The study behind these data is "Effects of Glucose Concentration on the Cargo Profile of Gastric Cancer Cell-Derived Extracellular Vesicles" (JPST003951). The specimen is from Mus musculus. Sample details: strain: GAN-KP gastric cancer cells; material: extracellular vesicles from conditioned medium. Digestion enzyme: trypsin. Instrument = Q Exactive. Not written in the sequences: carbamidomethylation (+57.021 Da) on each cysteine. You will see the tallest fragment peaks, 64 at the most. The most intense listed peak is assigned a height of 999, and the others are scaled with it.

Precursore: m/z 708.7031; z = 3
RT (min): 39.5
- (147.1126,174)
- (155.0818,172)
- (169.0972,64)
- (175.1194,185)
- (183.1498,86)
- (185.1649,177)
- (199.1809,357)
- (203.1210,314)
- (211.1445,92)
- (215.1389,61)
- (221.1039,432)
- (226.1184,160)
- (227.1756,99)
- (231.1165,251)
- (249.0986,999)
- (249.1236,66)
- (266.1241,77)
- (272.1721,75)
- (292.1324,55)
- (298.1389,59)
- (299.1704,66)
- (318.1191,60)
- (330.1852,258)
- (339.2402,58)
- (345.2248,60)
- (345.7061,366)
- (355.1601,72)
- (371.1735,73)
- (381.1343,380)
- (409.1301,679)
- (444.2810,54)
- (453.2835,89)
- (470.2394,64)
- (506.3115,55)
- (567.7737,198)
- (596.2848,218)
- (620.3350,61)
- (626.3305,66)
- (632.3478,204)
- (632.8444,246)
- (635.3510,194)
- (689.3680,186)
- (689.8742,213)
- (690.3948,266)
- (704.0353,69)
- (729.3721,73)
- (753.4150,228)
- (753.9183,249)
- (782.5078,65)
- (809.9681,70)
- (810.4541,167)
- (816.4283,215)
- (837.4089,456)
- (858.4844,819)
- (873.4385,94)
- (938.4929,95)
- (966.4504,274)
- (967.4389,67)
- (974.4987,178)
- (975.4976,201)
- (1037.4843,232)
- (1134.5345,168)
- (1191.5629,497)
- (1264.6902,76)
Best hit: [Gln->pyro-Glu]-QHCPLKNPTFLDYVRPR
Confidence: 99%
PTMs: cyclisation to pyroglutamate on the N-terminus
Calculated monoisotopic mass: 2123.0735 Da
Backbone bonds with an ion: 8 of 16
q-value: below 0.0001
Order not fixed by the main ion series: Q1-H2, P4-L5, P8-D12, Y13-R15
Peak assignments: 249.0986 = b(2), 858.4844 = y(14)²⁺, 409.1301 = b(3), 221.1039 = a(2), 381.1343 = a(3), 345.7061 = y(5)²⁺, 753.9183 = y(12)²⁺ isotope, 632.8444 = y(10)²⁺ isotope, 753.4150 = y(12)²⁺, 689.8742 = y(11)²⁺ isotope, 632.3478 = y(10)²⁺, 975.4976 = b(16)²⁺, 689.3680 = y(11)²⁺, 175.1194 = y(1), 938.4929 = y(15)²⁺, 211.1445 = internal PL, 453.2835 = internal PLKN, 183.1498 = internal PL-CO, 272.1721 = y(2), 371.1735 = internal CPL, 249.1236 = internal TF, 339.2402 = internal PLK